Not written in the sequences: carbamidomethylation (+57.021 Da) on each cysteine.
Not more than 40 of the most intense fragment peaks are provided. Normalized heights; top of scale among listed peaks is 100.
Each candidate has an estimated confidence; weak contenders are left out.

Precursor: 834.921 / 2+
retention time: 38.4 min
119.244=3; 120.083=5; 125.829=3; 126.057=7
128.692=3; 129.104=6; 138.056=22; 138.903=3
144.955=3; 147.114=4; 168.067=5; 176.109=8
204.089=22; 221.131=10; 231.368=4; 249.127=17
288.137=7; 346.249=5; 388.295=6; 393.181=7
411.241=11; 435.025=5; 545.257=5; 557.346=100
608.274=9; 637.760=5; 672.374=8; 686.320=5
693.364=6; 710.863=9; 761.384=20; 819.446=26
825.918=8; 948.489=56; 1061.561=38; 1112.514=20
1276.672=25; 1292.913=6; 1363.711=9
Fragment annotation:
mz,ion
147.114,y1 +K
346.249,y3 +AK
557.346,y5 +PN
672.374,y6 +D
819.446,y7 +F
948.489,y8 +E
1276.672,y11 +SQL
1363.711,y12 +S
710.863,y13(2+) +G
761.384,y14(2+) +T
249.127,b2 +FT
393.181,b4 +GS
608.274,b6 +SQ
129.104,y1-18
288.137,b3-18
221.131,a2
825.918,precursor-18(2+)
411.241,internal-PNAK
120.083,F immonium
Peptide candidates: {"FTGSSQLEFDPNAKK": 0.99}
Modifications: none | Elemental formula: C74H113N19O25 | Matched intensity: 66% | Bond coverage: 11 of 14 | Organism: Homo sapiens | Precursor neutral mass: 1667.827 Da

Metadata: Species sampled: Homo sapiens. Fragmentation used: HCD.